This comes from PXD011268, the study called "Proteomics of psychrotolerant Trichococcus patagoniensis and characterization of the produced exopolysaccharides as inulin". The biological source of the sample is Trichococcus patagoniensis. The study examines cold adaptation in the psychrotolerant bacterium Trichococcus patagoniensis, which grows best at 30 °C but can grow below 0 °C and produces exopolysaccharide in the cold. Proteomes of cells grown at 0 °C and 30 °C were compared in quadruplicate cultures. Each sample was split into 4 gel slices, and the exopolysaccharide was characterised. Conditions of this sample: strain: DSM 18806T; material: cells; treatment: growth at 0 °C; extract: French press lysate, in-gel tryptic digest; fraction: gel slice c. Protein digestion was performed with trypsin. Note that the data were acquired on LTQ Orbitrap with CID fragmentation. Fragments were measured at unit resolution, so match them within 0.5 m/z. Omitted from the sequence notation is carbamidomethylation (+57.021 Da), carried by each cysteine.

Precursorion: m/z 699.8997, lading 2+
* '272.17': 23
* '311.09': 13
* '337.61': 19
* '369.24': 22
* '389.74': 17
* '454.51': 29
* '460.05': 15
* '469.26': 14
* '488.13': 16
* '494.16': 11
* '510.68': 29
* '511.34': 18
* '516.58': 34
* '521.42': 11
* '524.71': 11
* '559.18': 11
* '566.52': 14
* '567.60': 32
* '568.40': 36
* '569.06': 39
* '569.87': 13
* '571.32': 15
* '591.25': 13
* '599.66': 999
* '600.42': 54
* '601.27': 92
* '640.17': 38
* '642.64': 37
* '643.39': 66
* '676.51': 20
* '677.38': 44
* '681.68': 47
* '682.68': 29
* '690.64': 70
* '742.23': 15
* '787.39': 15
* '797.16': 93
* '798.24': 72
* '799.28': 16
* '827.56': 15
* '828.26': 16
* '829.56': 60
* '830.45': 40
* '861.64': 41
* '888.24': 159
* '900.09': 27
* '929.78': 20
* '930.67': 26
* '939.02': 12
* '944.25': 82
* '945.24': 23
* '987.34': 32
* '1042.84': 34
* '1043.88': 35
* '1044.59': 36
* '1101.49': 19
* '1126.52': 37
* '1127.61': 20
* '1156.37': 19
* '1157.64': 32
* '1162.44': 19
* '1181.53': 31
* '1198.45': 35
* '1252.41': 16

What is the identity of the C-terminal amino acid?
Lysine, K.

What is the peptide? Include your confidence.
LSPNVTDIVEIAK
Reliability: secure, 99%

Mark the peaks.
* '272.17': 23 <?>
* '311.09': 13 <?>
* '337.61': 19 <?>
* '369.24': 22 <?>
* '389.74': 17 <?>
* '454.51': 29 <?>
* '460.05': 15 <?>
* '469.26': 14 <?>
* '488.13': 16 <?>
* '494.16': 11 <?>
* '510.68': 29 <?>
* '511.34': 18 <?>
* '516.58': 34 <?>
* '521.42': 11 <?>
* '524.71': 11 <?>
* '559.18': 11 <?>
* '566.52': 14 <?>
* '567.60': 32 <?>
* '568.40': 36 <?>
* '569.06': 39 <?>
* '569.87': 13 <?>
* '571.32': 15 <?>
* '591.25': 13 <?>
* '599.66': 999 <y11++>
* '600.42': 54 <?>
* '601.27': 92 <?>
* '640.17': 38 <?>
* '642.64': 37 <?>
* '643.39': 66 <y12++>
* '676.51': 20 <?>
* '677.38': 44 <?>
* '681.68': 47 <?>
* '682.68': 29 <?>
* '690.64': 70 <?>
* '742.23': 15 <?>
* '787.39': 15 <?>
* '797.16': 93 <?>
* '798.24': 72 <?>
* '799.28': 16 <?>
* '827.56': 15 <?>
* '828.26': 16 <?>
* '829.56': 60 <?>
* '830.45': 40 <?>
* '861.64': 41 <?>
* '888.24': 159 <y8+>
* '900.09': 27 <?>
* '929.78': 20 <?>
* '930.67': 26 <?>
* '939.02': 12 <?>
* '944.25': 82 <?>
* '945.24': 23 <?>
* '987.34': 32 <?>
* '1042.84': 34 <?>
* '1043.88': 35 <?>
* '1044.59': 36 <?>
* '1101.49': 19 <?>
* '1126.52': 37 <?>
* '1127.61': 20 <?>
* '1156.37': 19 <?>
* '1157.64': 32 <?>
* '1162.44': 19 <?>
* '1181.53': 31 <?>
* '1198.45': 35 <?>
* '1252.41': 16 <?>

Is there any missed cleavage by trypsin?
None were missed.